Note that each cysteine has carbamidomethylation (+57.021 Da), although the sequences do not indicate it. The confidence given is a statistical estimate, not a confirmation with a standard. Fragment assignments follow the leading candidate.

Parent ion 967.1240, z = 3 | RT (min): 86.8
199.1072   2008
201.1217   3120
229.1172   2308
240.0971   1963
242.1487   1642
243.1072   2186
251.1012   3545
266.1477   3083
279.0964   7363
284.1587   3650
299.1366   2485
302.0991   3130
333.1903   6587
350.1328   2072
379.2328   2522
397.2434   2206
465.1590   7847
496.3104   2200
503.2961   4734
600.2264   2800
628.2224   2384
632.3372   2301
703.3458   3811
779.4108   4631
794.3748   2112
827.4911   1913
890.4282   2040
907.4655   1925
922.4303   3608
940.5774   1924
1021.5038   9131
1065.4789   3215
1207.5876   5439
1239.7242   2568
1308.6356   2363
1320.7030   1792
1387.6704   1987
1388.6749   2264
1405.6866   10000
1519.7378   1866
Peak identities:
333.1903	y2+ +WK
503.2961	y4+ +GL
632.3372	y5+ +E
779.4108	y6+ +F
907.4655	y7+ +Q
1021.5038	y8+ +N
1207.5876	y9+ +W
1308.6356	y10+ +T
1405.6866	y11+ +P
703.3458	y11++
1519.7378	y12+ +N
279.0964	b2+ +YD
350.1328	b3+ +A
465.1590	b4+ +D
628.2224	b5+ +Y
890.4282	y7-NH3+
1387.6704	y11-H2O+
251.1012	a2+
600.2264	a5+
199.1072	int. PT
201.1217	int. SI
229.1172	int. VE
243.1072	int. QN
266.1477	int. PVS-H2O
284.1587	int. PVS
302.0991	int. DAD
397.2434	int. PVSI
496.3104	int. PVSIV
1388.6749	y11-H2O+ isotope
Sequence: YDADYPVSIVEQNPTWNQFEGLWK
ID confidence: 99%
Calculated mass: 2898.3501 Da | Share of listed intensity explained: 81% | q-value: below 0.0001 | Protein match: Uncharacterized protein (PTTT1_LOCUS23171, A0A8J9S5A5) | Location: 43-66 | Measured neutral mass: 2898.350 Da

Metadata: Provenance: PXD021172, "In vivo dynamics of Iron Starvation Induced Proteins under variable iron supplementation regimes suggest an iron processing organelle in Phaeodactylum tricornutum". Sample species: Phaeodactylum tricornutum. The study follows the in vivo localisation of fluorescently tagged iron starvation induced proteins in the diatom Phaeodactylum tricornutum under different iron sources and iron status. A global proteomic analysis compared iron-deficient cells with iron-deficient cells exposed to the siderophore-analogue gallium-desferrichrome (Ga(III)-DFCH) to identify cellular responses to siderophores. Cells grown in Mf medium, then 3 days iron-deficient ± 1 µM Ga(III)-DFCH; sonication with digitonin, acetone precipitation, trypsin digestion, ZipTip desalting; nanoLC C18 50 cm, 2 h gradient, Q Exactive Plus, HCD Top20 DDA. Experimental condition: material: cells. Proteolysis was carried out with trypsin. Instrument | Q Exactive Plus.